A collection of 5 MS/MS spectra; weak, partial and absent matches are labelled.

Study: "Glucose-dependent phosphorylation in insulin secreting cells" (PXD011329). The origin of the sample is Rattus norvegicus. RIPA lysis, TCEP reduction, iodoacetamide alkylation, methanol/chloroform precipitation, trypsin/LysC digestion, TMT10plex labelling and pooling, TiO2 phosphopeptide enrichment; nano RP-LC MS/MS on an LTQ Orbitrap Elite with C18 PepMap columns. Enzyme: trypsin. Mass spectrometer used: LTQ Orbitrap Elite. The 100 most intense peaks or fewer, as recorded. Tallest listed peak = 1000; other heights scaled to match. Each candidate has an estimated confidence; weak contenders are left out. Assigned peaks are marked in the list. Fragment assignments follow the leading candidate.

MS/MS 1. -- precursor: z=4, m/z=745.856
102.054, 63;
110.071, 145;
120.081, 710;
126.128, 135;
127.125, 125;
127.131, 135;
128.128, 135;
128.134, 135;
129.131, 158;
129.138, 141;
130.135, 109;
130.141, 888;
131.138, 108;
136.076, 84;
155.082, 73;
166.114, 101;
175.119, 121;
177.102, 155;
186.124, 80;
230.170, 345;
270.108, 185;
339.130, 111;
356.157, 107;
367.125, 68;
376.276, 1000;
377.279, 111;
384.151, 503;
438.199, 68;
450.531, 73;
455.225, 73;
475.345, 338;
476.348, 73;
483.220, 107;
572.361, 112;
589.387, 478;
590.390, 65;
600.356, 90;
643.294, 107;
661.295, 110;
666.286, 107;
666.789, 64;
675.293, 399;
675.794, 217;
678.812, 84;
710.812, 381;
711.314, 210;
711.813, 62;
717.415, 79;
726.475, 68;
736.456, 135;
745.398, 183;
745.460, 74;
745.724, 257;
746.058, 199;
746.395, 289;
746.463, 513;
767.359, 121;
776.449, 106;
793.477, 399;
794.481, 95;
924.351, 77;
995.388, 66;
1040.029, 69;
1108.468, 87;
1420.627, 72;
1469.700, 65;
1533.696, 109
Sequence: not identified

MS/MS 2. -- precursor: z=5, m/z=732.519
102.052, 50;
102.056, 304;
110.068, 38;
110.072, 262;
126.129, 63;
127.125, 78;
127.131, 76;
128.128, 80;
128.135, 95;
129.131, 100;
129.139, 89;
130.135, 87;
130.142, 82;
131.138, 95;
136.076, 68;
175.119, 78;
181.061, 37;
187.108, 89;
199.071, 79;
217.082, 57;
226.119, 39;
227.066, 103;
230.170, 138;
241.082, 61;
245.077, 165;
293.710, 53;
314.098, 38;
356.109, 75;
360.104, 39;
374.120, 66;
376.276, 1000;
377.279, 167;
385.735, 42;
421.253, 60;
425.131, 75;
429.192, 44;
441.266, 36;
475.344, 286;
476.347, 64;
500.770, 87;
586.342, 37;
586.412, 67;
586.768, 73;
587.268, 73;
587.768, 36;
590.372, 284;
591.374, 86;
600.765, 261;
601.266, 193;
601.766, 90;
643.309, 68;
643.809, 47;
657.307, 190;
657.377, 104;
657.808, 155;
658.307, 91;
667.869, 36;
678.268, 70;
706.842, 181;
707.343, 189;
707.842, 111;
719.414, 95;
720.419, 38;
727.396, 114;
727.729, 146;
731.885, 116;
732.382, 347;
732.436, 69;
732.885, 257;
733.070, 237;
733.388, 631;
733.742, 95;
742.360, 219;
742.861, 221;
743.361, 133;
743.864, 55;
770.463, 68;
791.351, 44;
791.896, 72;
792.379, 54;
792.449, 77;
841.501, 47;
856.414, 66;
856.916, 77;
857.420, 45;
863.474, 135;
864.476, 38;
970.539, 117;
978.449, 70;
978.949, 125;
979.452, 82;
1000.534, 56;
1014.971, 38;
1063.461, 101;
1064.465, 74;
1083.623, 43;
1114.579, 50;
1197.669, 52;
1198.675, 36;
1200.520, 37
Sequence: no peptide assigned

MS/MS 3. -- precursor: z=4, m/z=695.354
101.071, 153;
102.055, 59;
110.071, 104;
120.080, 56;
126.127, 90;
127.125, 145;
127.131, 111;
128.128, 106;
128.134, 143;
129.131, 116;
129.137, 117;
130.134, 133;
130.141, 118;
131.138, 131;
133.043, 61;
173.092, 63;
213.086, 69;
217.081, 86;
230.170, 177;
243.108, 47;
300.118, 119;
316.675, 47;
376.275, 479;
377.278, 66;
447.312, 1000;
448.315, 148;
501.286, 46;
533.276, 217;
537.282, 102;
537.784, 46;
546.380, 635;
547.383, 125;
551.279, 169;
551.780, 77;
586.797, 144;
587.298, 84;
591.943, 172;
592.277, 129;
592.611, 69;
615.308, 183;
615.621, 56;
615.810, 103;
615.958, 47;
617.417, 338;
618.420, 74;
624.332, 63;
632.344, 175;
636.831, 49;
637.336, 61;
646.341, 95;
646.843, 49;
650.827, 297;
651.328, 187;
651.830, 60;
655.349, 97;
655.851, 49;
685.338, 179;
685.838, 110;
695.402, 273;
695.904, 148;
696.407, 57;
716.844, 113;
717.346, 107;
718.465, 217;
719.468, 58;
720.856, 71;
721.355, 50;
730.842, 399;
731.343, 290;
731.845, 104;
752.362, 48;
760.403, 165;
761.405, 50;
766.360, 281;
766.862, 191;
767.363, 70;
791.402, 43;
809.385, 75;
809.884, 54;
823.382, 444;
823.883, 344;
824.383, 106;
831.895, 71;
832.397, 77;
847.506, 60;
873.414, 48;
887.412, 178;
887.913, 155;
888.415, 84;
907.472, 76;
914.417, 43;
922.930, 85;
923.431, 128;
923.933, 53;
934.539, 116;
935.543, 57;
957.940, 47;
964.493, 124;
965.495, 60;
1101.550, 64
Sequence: no peptide assigned

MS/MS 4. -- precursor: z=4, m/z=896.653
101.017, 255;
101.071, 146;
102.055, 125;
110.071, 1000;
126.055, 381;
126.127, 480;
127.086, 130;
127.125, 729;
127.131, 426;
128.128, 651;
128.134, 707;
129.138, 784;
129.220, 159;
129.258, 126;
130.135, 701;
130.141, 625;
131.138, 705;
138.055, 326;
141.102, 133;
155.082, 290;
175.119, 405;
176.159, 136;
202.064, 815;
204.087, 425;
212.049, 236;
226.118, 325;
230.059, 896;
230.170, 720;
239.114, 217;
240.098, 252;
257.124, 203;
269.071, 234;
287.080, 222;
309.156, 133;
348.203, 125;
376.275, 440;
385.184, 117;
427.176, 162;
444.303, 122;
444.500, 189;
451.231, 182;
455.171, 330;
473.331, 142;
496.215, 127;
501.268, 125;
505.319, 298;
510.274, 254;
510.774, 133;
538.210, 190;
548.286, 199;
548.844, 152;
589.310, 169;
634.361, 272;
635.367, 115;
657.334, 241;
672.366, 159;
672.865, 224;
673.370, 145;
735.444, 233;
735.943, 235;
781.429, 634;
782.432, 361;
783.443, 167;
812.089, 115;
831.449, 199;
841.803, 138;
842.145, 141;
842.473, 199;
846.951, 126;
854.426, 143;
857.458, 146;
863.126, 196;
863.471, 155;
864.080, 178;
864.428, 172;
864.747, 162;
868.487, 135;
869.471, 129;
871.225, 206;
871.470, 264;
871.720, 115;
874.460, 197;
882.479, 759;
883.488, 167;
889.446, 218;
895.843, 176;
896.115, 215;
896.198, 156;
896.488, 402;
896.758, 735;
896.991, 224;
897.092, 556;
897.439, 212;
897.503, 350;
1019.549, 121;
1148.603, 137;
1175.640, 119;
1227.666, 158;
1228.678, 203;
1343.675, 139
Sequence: no reliable match

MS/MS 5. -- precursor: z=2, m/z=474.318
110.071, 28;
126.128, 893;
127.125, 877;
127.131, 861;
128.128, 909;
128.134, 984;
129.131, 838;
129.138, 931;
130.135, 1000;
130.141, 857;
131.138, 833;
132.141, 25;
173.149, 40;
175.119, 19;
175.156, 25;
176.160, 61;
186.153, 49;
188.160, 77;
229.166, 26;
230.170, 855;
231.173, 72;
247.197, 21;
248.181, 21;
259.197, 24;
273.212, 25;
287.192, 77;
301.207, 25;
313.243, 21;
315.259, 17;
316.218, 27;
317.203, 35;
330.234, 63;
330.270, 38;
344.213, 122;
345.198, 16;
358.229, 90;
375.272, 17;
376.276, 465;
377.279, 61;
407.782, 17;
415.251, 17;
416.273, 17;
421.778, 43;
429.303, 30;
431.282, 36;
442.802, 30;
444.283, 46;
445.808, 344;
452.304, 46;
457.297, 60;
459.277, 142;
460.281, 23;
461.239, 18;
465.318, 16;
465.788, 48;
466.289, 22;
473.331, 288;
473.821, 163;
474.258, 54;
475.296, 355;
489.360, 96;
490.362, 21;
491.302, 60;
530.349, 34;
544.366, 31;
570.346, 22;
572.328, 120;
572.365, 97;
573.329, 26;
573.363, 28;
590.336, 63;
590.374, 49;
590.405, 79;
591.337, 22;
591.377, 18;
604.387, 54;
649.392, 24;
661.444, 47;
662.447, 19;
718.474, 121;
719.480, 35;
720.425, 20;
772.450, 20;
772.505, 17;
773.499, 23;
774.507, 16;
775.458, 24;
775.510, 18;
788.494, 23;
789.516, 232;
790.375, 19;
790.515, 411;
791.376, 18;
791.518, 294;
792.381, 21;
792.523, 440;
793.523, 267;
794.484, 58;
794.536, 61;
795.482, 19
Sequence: unassigned